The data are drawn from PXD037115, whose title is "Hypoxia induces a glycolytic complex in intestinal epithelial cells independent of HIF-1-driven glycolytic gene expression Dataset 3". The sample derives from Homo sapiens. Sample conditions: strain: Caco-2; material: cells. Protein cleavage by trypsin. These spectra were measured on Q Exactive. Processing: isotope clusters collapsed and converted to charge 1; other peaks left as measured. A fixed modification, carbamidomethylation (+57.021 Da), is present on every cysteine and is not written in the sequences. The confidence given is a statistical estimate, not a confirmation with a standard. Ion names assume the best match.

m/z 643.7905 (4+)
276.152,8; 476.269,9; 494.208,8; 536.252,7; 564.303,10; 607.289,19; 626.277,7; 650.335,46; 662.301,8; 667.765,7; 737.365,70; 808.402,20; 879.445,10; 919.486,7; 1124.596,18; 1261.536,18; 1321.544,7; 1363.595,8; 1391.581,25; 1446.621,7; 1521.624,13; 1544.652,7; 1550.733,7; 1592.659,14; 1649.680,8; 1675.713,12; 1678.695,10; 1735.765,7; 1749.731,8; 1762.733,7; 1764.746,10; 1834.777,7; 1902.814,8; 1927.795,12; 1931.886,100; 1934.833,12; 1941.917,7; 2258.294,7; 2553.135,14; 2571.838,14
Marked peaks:
ion	m/z
y2 +EK	276.152
y4 +SL	476.269
y6 +SS	650.335
y7 +S	737.365
y8 +A	808.402
y9 +A	879.445
b4	536.252
b5 +A	607.289
b10	1261.536
b12 +EM	1521.624
b13 +A	1592.659
b15 +TA	1764.746
y17-H2O	1834.777
b14-H2O	1675.713
int. CYVA	494.208
Plausible peptides:
- LCYVALDFEQEMATAASSSSLEK with a sodium ion in place of a proton (+21.982 Da) (unlocalised) (strong)